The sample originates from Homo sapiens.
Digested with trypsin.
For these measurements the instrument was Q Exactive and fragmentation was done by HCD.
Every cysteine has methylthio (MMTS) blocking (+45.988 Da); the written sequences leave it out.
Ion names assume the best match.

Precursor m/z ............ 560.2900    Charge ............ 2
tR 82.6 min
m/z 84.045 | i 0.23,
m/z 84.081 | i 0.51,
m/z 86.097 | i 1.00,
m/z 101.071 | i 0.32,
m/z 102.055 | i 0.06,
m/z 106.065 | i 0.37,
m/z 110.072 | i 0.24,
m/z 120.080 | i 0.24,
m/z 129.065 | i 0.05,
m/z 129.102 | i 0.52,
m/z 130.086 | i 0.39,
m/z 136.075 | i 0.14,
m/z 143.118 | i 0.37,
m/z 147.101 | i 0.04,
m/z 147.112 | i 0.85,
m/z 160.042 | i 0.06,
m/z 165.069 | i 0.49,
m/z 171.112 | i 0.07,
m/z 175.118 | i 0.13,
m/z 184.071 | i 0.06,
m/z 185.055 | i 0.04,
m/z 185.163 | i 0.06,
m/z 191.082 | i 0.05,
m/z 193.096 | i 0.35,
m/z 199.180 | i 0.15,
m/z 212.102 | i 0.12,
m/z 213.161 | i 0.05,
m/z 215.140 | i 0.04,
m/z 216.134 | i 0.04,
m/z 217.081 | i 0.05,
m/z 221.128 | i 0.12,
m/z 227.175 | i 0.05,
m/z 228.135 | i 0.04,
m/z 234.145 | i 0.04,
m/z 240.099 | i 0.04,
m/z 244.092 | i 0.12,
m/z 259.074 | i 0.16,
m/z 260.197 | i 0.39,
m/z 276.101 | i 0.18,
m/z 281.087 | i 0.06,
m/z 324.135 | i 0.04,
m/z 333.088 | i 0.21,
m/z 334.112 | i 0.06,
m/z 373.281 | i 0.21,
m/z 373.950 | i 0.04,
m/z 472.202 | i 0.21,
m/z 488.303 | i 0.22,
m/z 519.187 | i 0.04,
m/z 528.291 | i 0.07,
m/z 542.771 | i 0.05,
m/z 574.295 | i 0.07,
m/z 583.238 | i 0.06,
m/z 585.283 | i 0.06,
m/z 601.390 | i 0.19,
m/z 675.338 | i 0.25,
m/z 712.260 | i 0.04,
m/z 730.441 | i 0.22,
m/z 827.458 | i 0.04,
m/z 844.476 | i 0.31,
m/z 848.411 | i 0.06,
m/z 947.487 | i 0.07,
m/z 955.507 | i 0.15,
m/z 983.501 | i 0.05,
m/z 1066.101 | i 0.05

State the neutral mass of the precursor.
M = (m/z − 1.00728) × 2 = 1118.565 Da.

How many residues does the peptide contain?
Its length is 9 residues.

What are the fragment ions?
Imm-E-H2O at 84.045, Imm-K-NH3 at 84.081, Imm-L/I at 86.097, Imm-Q at 101.071, Imm-E at 102.055, y1-H2O at 129.102, y1-NH3 at 130.086, y1 at 147.112, b2-CH4SO at 212.102, b2-NH3 at 259.074, y2 at 260.197, b2 at 276.101, y3 at 373.281, internal NELD at 472.202, y4 at 488.303, b4 at 519.187, precursor-CH4SO²⁺ at 528.291, y5 at 601.390, y6 at 730.441, y7 at 844.476, y8-NH3 at 955.507

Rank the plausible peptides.
M[+15.9949]QNELDILK
How sure: high

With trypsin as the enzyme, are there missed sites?
Missed sites: 0.

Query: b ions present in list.
b2 and b4.